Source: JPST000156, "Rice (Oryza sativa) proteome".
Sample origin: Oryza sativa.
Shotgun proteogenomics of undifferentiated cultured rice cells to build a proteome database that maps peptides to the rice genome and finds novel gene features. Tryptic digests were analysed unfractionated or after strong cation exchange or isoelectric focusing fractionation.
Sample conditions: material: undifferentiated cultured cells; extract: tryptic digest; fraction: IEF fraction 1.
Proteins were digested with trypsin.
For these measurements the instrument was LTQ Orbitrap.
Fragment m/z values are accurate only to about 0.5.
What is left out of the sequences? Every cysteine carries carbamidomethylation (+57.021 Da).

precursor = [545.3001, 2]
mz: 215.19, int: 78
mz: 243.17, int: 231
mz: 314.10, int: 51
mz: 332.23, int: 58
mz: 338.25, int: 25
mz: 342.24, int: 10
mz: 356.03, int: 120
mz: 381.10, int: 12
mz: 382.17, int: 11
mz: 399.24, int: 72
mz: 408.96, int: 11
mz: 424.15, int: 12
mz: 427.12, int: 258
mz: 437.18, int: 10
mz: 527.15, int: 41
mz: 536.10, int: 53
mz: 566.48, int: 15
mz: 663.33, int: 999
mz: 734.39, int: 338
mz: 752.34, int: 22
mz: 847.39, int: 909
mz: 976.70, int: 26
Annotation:
y3 437.18
y5 663.33
y5++ 332.23
y6 734.39
y7 847.39
y8 976.70
b2 243.17
b3 356.03
b4 427.12
b7 752.34
a2 215.19
a4 399.24
precursor-H2O++ 536.10
Possible peptides:
  IELAPEVYR - 99%
Calculated monoisotopic mass: 1088.5866 Da | Error: -0.9 ppm | Matched intensity: 94% | Cleavages seen: 6 of 8 | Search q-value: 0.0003 | Source protein: 24.1 kDa heat shock protein, mitochondrial (HSP24.1, Q6Z7V2) | Taxon: Oryza sativa | Order not fixed by the main ion series: P5-E6, Y8-R9